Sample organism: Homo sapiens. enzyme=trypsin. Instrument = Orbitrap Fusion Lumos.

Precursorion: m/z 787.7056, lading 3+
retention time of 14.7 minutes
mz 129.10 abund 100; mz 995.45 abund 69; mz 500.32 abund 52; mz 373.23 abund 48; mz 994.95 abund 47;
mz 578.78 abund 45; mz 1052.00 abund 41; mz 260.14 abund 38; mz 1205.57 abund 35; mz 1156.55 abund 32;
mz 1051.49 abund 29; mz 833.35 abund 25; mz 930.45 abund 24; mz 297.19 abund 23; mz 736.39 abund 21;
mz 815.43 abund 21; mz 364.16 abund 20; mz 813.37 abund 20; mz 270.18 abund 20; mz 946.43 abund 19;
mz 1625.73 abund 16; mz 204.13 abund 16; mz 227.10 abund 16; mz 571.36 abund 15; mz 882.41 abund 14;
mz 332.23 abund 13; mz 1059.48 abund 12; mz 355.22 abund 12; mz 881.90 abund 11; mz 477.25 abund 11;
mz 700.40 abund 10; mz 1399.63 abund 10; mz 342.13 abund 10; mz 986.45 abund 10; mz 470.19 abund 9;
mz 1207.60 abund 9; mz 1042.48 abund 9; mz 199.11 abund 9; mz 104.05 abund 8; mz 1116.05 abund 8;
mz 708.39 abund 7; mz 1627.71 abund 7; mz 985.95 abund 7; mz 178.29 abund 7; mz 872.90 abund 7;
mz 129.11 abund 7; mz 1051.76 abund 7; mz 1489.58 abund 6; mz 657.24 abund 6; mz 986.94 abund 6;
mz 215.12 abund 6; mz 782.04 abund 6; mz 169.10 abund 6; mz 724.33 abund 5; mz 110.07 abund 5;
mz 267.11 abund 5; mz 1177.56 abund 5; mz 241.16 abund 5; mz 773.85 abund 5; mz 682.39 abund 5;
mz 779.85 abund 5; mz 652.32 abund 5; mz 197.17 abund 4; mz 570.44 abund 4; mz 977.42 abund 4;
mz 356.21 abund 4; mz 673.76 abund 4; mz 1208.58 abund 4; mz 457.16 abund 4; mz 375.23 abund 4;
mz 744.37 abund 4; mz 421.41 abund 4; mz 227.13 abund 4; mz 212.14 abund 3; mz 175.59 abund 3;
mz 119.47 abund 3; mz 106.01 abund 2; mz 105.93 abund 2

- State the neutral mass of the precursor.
  Mass (neutral) 2360.095 Da, computed as (m/z − 1.00728) × 3.

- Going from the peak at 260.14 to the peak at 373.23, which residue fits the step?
  A residue mass of 113.08, that of leucine or isoleucine (L/I), matches the observed gap of 113.09.

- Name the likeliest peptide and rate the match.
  {"MKLPEHPEGGEPEDDEAPAKGK": "very strong"}

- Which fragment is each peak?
  104.05 → imm(M)
110.07 → imm(H)
129.10 → y1-H2O
169.10 → AP internal
199.11 → PE-CO internal
204.13 → y2
227.10 → PE internal
260.14 → b2
267.11 → EH internal
297.19 → PAK internal
332.23 → y3
342.13 → PED internal
355.22 → b3-H2O
364.16 → PEH internal
373.23 → b3
457.16 → PEDD internal
470.19 → PEGGE internal
477.25 → LPEH internal
500.32 → y5
571.36 → y6
578.78 → y11++
657.24 → PEDDEA internal
682.39 → y7-H2O
700.40 → y7
708.39 → a6
736.39 → b6
773.85 → b14++
782.04 → precursor-NH3+++
813.37 → y16++
815.43 → y8
872.90 → y17-H2O++
881.90 → y17++
882.41 → y17++ M+1
930.45 → y9
946.43 → y18++
985.95 → y19-H2O++
986.45 → y19-H2O++ M+1
994.95 → y19++
995.45 → y19++ M+1
1042.48 → y10-NH3
1051.49 → y20++
1052.00 → y20++ M+1
1156.55 → y11
1177.56 → a11
1205.57 → b11
1399.63 → y14
1625.73 → y16

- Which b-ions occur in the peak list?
  b2, b3, b6, b11 and b14.